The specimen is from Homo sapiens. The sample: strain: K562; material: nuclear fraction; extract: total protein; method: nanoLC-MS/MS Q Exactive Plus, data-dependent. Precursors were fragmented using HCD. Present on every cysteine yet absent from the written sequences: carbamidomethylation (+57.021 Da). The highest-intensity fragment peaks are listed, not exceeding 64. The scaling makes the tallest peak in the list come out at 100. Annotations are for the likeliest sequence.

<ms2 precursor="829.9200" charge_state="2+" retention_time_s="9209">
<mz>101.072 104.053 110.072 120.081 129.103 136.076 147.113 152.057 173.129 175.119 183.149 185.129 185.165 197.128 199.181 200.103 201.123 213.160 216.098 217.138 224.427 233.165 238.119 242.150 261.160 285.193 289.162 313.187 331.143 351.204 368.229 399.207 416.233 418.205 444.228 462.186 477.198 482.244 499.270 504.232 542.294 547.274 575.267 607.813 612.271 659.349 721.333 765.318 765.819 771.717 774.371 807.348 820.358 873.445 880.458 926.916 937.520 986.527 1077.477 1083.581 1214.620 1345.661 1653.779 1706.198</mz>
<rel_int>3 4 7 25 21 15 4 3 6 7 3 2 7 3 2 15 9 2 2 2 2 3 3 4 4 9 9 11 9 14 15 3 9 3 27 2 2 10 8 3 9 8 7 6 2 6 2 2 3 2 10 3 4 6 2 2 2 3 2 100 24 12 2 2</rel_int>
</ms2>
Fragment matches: 101.072 = Imm-Q; 104.053 = Imm-M; 175.119 = y_1; 289.162 = y_2; 418.205 = y_3; 542.294 = y_9²⁺; 607.813 = y_10²⁺; 659.349 = y_5; 774.371 = y_6; 873.445 = y_7; 986.527 = y_8; 1083.581 = y_9; 1214.620 = y_10; 1345.661 = y_11
Rank 1: EALMMPLVDQLENR
Probability correct: 0.99
PTMs: none
Formula: C70H119N19O23S2
Calculated monoisotopic mass: 1657.8168 Da
Precursor error: +5.2 ppm
Explained intensity: 39%
Bonds covered: 10 of 13
Organism: Homo sapiens
Residues whose order the peaks leave open: E1-L3, Q10-L11